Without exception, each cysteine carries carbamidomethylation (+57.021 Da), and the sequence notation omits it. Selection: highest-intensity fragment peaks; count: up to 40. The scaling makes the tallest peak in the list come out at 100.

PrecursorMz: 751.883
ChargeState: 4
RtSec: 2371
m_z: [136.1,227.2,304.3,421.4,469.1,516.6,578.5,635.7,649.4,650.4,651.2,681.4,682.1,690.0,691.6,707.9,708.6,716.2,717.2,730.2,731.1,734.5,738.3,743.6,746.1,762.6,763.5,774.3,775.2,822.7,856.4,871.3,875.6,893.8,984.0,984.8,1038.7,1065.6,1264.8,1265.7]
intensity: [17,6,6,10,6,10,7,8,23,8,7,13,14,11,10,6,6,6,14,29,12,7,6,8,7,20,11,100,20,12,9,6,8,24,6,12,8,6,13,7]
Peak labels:
mz,ion
304.3,y2 +ER
649.4,y5 +SEE
762.6,y6 +L
875.6,y7 +L
1038.7,y8 +Y
1264.8,y10 +PE
681.4,y11++ +P
730.2,y12++ +P
578.5,b6
691.6,b7 +L
635.7,b13++
717.2,b14++ +Y
774.3,b15++ +N
516.6,b15+++
822.7,b16++ +P
984.0,b19++ +PPE
1065.6,b20++ +Y
136.1,Y immonium
650.4,y5 M+1
763.5,y6 M+1
1265.7,y10 M+1
Peptide matches:
1. PAPKLALPGHAESYNPPPEYLLSEEER (0.90)
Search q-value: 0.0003 | Neutral mass: 3003.503 Da

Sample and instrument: Conditions of this sample: run type: standard; material: synthetic tryptic peptide pool. Precursors were fragmented using HCD; instrument: Orbitrap Fusion ETD. Low-resolution MS/MS; allow 0.5 m/z on fragment masses. No biological sample was used; the peptides were synthesised.